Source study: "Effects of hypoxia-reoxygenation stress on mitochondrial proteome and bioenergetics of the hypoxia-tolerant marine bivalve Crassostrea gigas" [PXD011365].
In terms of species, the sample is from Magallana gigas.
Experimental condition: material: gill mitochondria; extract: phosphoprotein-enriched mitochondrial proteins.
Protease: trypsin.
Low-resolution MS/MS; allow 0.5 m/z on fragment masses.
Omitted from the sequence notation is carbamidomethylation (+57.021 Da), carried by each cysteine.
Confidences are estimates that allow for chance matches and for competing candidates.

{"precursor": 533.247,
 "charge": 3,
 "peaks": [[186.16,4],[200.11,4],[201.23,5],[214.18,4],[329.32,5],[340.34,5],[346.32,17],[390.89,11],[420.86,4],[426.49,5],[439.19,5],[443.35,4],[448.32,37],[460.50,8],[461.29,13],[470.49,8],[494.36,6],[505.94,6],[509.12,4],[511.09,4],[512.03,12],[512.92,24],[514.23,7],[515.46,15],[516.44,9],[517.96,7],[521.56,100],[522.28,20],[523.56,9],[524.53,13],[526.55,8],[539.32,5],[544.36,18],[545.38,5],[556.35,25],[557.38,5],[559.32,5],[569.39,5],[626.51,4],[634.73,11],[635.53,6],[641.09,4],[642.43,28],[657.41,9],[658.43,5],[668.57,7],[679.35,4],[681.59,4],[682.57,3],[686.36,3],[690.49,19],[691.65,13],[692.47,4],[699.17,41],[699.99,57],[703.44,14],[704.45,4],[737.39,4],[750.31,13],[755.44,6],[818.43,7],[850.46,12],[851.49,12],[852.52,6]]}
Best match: VTQNLFDTM(ox)ADNGR (confidence 0.99)
Intensity explained: 48%; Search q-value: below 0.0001; Neutral mass: 1596.719 Da; Stretches of unproven order: N4-L5, M9-A10, N12-R14
What each peak is:
346.32  y3 +NGR
461.29  y4 +D
679.35  y6 +M(ox)A
390.89  y7^2 +T
448.32  y8^2 +D
521.56  y9^2 +F
699.17  y12^2 +QNL
750.31  y13^2 +T
201.23  b2 +VT
329.32  b3 +Q
556.35  b5 +NL
703.44  b6 +F
818.43  b7 +D
460.50  b8^2 +T
512.92  y9-H2O^2
690.49  y12-H2O^2
539.32  b5-NH3
686.36  b6-NH3
557.38  b5 iso1
704.45  b6 iso1